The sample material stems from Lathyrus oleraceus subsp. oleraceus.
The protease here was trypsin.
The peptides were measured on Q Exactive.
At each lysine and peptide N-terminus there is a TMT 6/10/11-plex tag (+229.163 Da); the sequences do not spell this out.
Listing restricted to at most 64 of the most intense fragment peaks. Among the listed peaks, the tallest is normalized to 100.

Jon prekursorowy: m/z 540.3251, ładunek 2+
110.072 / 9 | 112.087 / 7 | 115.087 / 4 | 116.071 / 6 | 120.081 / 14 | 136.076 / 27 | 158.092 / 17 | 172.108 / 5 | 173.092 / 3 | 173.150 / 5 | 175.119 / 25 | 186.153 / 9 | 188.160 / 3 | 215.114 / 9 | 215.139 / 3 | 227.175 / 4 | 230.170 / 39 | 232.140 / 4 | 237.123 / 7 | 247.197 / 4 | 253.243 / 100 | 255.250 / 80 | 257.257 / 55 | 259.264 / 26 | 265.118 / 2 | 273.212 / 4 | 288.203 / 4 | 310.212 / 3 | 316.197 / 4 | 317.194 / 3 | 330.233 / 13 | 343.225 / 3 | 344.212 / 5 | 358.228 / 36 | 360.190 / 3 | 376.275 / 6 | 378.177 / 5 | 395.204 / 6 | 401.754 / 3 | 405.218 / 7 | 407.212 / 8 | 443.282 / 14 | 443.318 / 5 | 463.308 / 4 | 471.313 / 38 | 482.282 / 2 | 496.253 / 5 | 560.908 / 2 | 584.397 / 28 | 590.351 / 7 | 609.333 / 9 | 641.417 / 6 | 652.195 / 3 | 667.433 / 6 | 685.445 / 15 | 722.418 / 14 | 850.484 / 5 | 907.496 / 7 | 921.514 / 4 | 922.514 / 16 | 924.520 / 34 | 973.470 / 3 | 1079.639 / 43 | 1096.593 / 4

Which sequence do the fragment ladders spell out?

Charge 2+ and m/z 540.3251 put the neutral mass of the precursor at 1078.636 Da.

The y-ion series, read from the C-terminus, with a start of 19.018 (water plus a proton):
y1 175.119: +156.101 = R
y2 232.140: +57.021 = G
y3 395.204: +163.064 = Y
y4 496.253: +101.049 = T
y5 609.333: +113.080 = L/I
y6 722.418: +113.085 = L/I
From the end of the y ladder to the whole peptide (MH+): 357.22 = Q with the terminal +229.16

b ladder (N-terminus first), start = proton (1.007):
b1 358.228: +357.221 = Q with the terminal +229.16
b2 471.313: +113.085 = L/I
b3 584.397: +113.084 = L/I
b4 685.445: +101.048 = T
From: last b ion; to: whole peptide (MH+ - H2O); difference: 376.19 = an open gap

The peptide in the match is QLLTYGR, at 1078.634 Da by calculation. The ladders do not distinguish L from I.

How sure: very high
Annotation:
1079.639 precursor
230.170 tag ion
471.313 b2
358.228 b1
584.397 b3
136.076 Imm-Y
175.119 y1
158.092 y1-NH3
685.445 b4
722.418 y6
330.233 a1
609.333 y5
215.114 y2-NH3
112.087 Imm-R-NH3
395.204 y3
667.433 b4-H2O
443.318 a2
496.253 y4
378.177 y3-NH3
232.140 y2